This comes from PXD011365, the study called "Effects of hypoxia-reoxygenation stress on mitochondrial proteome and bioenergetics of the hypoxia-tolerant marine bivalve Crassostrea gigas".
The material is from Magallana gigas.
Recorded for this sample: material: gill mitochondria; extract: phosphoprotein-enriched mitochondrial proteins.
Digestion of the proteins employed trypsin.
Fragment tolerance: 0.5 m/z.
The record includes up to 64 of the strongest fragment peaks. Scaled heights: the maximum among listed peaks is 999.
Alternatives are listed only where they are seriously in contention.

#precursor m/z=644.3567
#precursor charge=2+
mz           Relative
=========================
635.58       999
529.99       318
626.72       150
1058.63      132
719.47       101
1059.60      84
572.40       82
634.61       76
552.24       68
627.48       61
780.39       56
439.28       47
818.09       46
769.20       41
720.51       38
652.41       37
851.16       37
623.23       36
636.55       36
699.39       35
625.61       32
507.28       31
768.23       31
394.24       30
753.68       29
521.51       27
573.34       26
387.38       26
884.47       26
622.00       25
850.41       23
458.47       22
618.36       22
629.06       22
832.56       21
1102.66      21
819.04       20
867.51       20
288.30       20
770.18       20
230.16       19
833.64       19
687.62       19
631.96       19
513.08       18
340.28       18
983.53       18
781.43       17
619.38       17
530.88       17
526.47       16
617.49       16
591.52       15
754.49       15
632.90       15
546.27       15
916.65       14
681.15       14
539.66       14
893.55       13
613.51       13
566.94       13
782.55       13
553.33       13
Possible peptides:
* QTPELFNAVLR [99%]
Mods: none
Formula: C58H94N16O17
Calculated mass: 1286.6983 Da
Precursor mass error: +0.4 ppm
Explained intensity: 61%
Backbone bonds with an ion: 6 of 10
Protein match: Uncharacterized protein (A0A8W8IGH8)
Protein positions: 224-234
Organism: Magallana gigas
Annotated peaks: 635.58 precursor-H2O(2+), 529.99 y9(2+), 1058.63 y9, 719.47 y6, 1059.60 y9+i, 572.40 y5, 552.24 b5-NH3, 439.28 b4-NH3, 720.51 y6+i, 699.39 b6-NH3, 573.34 y5+i, 387.38 y3, 884.47 b8-NH3, 458.47 y4, 832.56 y7, 553.33 b5-NH3+i